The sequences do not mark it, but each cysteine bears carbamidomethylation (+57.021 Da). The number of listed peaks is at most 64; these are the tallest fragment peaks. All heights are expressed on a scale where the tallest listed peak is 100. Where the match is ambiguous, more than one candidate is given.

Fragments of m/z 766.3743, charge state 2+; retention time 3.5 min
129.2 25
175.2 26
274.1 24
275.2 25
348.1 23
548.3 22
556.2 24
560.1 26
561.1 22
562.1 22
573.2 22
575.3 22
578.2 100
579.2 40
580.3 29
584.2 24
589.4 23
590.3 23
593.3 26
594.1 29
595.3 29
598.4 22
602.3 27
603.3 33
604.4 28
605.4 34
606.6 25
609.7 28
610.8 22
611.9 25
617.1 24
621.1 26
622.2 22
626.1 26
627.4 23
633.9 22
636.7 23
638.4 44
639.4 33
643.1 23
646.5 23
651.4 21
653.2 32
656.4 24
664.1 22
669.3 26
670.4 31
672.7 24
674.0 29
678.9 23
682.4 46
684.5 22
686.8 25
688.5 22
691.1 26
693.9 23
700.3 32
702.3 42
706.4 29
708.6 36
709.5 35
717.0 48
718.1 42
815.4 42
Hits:
- LCEANEPEKADKK, 90%
Modified residues: only the fixed ones | Precursor mass error: -0.5 ppm | Backbone bonds with an ion: 1 of 12 | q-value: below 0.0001 | Measured neutral mass: 1530.734 Da | Order taken from the database: L1-E6, P7-K13
What each peak is:
560.1  a5
717.0  b6
815.4  y7

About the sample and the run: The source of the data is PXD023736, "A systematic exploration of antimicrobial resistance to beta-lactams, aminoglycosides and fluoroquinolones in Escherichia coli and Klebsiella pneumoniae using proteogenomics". Derived from Escherichia coli. Clinical Escherichia coli and Klebsiella pneumoniae isolates were profiled by whole genome sequencing, broth microdilution susceptibility testing and shotgun proteomics to see which antimicrobial resistance proteins can be detected by LC-MS/MS and explain resistance to beta-lactams, aminoglycosides and fluoroquinolones. Protein abundances, including porins, were compared between resistant and susceptible isolates. Sample details: material: cell pellet; medium: Mueller-Hinton II broth; time: overnight culture. The peptides come from proteins digested with trypsin. Tandem mass spectra were obtained on Orbitrap Fusion Lumos by means of HCD fragmentation. Low-resolution MS/MS; allow 0.5 m/z on fragment masses.